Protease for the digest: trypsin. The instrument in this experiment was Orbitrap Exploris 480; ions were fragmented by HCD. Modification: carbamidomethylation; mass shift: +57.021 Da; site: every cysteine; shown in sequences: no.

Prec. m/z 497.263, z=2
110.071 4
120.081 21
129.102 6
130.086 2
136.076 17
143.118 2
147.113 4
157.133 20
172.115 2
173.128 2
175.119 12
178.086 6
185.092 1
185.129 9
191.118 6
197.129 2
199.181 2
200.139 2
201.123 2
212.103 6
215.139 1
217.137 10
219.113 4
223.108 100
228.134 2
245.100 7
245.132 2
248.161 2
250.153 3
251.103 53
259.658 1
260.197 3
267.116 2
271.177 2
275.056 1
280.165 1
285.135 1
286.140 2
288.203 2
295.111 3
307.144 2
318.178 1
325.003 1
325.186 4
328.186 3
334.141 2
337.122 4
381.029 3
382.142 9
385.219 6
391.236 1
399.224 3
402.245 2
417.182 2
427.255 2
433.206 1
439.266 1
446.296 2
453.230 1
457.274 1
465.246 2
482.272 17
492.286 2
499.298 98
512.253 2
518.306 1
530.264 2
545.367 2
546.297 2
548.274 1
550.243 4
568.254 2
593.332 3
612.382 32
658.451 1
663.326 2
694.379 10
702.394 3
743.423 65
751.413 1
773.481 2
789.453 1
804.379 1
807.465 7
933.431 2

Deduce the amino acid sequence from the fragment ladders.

Precursor m/z = 497.263, charge = 2+, neutral mass = 992.511 Da.

y series, C-terminal residue first, counted from water plus a proton (19.018):
y1 175.119: +156.101 = R
y2 288.203: +113.084 = L/I
y3 402.245: +114.042 = N
y4 499.298: +97.053 = P
y5 612.382: +113.084 = L/I
y6 743.423: +131.041 = M
From the last y ion to the whole peptide (MH+): 250.10 = a gap (could be S + Y, in either order)

Starting from a proton (1.007), the b series reads from the N-terminus:
b2 251.103: +250.096 = a gap (could be S + Y, in either order)
b3 382.142: +131.039 = M

Result: <250.096>MLPNLR, incomplete where a mass is shown. I and L are not distinguished.

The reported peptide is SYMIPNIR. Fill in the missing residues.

SY accounts for the 250.096 gap (calc. 250.095).
Total: 992.511 Da calculated, 992.511 Da from the precursor.

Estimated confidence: confident, 99%
Marked peaks: imm Y 136.076; y1 175.119; int(NI-CO) 200.139; int(PN) 212.103; int(MI-CO) 217.137; a2 223.108; int(NI) 228.134; int(MI) 245.132; y4(2+) 250.153; b2 251.103; int(YM-CO) 267.116; y2-NH3 271.177; y2 288.203; int(YM) 295.111; int(IPN) 325.186; b3 382.142; y3-NH3 385.219; y3 402.245; y4-NH3 482.272; y4 499.298; y5 612.382; y6 743.423